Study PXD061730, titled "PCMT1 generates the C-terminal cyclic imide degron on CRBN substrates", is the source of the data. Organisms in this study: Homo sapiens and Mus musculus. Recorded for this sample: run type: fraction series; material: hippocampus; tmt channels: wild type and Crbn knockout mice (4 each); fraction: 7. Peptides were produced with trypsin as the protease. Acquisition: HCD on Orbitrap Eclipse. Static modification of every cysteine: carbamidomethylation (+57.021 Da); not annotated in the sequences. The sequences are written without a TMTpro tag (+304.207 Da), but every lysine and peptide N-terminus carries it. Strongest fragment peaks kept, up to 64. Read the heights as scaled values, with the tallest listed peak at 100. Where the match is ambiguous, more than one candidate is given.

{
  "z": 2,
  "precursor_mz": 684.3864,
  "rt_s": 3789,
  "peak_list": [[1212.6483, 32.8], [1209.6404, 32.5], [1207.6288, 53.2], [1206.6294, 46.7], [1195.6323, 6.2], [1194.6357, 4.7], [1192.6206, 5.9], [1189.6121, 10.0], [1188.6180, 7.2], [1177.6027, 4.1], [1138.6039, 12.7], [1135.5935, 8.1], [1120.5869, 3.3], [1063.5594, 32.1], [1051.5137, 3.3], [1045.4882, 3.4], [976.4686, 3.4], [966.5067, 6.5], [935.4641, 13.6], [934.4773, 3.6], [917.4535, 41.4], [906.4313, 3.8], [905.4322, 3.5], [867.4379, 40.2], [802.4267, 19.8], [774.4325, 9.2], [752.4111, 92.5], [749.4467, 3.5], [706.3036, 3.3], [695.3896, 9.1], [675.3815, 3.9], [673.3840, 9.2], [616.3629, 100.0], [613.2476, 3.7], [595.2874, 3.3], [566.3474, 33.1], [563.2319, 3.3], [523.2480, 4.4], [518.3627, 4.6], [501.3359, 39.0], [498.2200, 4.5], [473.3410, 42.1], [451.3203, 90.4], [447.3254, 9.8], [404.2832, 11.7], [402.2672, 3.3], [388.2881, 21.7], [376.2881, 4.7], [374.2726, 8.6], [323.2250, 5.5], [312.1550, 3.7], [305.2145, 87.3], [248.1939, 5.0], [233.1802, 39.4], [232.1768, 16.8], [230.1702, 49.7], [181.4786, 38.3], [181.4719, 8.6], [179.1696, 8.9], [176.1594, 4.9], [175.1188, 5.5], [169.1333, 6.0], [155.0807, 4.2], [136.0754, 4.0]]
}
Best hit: PSPSEDK, probability 55%
Neutral mass: 1366.758 Da
Fragment assignments:
451.3203 y1
305.2145 tag ion
917.4535 b6
566.3474 y2
802.4267 b5
673.3840 b4
774.4325 a5
695.3896 y3
374.2726 a1
966.5067 y6
675.3815 precursor-H2O^2
402.2672 b1